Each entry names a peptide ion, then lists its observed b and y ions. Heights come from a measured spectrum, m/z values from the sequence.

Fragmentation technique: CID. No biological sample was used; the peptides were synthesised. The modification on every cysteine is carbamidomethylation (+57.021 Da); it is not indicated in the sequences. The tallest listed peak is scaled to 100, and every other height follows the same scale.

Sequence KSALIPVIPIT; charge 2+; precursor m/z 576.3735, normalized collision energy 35
330.202 [53] = y3
400.255 [2] = b4
443.286 [3] = y4
460.302 [26] = b9^2+
513.340 [85] = b5
516.844 [24] = b10^2+
610.392 [2] = b6
639.408 [81] = y6
709.461 [4] = b7
752.492 [2] = y7
822.545 [100] = b8
1032.682 [4] = b10

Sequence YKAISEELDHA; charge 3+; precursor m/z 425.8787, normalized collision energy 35
146.586 [1] = b2^2+
227.114 [10] = y2
228.116 [10] = y4^2+
282.163 [6] = b5^2+
292.166 [30] = b2
342.141 [58] = y3
346.684 [45] = b6^2+
357.159 [16] = y6^2+
363.203 [1] = b3
400.675 [28] = y7^2+
411.206 [81] = b7^2+
455.225 [100] = y4
457.217 [7] = y8^2+
467.748 [10] = b8^2+
476.287 [21] = b4
492.735 [15] = y9^2+
525.261 [1] = b9^2+
556.783 [7] = y10^2+
563.319 [14] = b5
584.267 [62] = y5
593.791 [8] = b10^2+
692.361 [19] = b6
713.310 [7] = y6
800.342 [4] = y7
821.404 [10] = b7

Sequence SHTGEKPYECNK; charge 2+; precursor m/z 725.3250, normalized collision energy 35
225.098 [23] = b2
261.156 [14] = y2
326.146 [20] = b3
369.182 [14] = b7^2+
421.186 [31] = y3
450.714 [3] = b8^2+
469.724 [9] = y7^2+
512.210 [77] = b5
515.235 [26] = b9^2+
550.229 [23] = y4
595.251 [6] = b10^2+
613.280 [66] = y10^2+
640.305 [37] = b6
652.272 [91] = b11^2+
713.292 [11] = y5
810.345 [100] = y6
900.421 [14] = b8
938.440 [46] = y7
1029.464 [49] = b9
1067.483 [9] = y8
1124.504 [74] = y9
1189.494 [26] = b10
1225.552 [69] = y10
1303.537 [26] = b11

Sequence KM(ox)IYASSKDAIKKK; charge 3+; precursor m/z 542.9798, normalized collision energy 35
258.697 [2] = y4^2+
275.208 [5] = y2
276.138 [2] = b2
294.216 [1] = y5^2+
351.729 [5] = y6^2+
389.222 [2] = b3
403.303 [3] = y3
415.777 [2] = y7^2+
459.293 [3] = y8^2+
502.809 [5] = y9^2+
516.387 [73] = y4
520.758 [11] = b9^2+
538.327 [1] = y10^2+
552.285 [2] = b4
556.276 [5] = b10^2+
587.424 [10] = y5
612.818 [7] = b11^2+
619.859 [8] = y11^2+
623.322 [4] = b5
676.866 [39] = b12^2+
702.451 [16] = y6
710.354 [11] = b6
740.913 [86] = b13^2+
749.919 [100] = y13^2+
797.386 [6] = b7
830.546 [1] = y7
925.481 [3] = b8
1224.629 [4] = b11

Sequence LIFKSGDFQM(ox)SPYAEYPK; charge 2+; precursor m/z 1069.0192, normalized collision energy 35
374.244 [11] = b3
407.229 [17] = y3
502.339 [22] = b4
536.271 [6] = y4
589.371 [22] = b5
607.309 [17] = y5
646.392 [11] = b6
684.337 [11] = b12^2+
761.419 [67] = b7
765.869 [6] = b13^2+
770.372 [11] = y6
774.837 [11] = y13^2+
865.908 [11] = b15^2+
867.425 [56] = y7
882.401 [39] = y15^2+
908.488 [33] = b8
947.440 [17] = b16^2+
954.457 [56] = y8
955.935 [100] = y16^2+
995.966 [17] = b17^2+
1012.477 [56] = y17^2+
1101.492 [22] = y9
1183.582 [17] = b10
1229.551 [33] = y10
1270.614 [22] = b11
1376.619 [78] = y11
1491.646 [17] = y12
1530.730 [11] = b13
1548.667 [44] = y13
1601.767 [11] = b14
1635.700 [56] = y14
1730.809 [22] = b15
1893.873 [39] = b16

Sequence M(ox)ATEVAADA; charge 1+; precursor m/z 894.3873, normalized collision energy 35
446.225 [2] = y5
449.170 [7] = b4
548.238 [30] = b5
575.267 [4] = y6
619.276 [28] = b6
676.315 [4] = y7
690.313 [57] = b7
805.340 [100] = b8

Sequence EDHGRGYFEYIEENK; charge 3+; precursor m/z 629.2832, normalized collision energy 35
245.077 [2] = b2
260.124 [2] = y4^2+
261.156 [17] = y2
298.133 [1] = b5^2+
382.136 [3] = b3
390.198 [8] = y3
398.198 [3] = y6^2+
408.175 [2] = b7^2+
439.157 [2] = b4
462.719 [1] = y7^2+
481.709 [4] = b8^2+
519.241 [28] = y4
536.253 [6] = y8^2+
546.231 [18] = b9^2+
595.258 [5] = b5
617.785 [100] = y9^2+
632.325 [6] = y5
646.296 [1] = y10^2+
684.304 [11] = b11^2+
724.346 [5] = y11^2+
748.826 [12] = b12^2+
752.857 [24] = y12^2+
795.388 [35] = y6
813.347 [15] = b13^2+
815.343 [6] = b7
821.386 [18] = y13^2+
870.368 [17] = b14^2+
878.900 [5] = y14^2+
924.431 [11] = y7
962.411 [3] = b8
1071.499 [5] = y8
1091.454 [2] = b9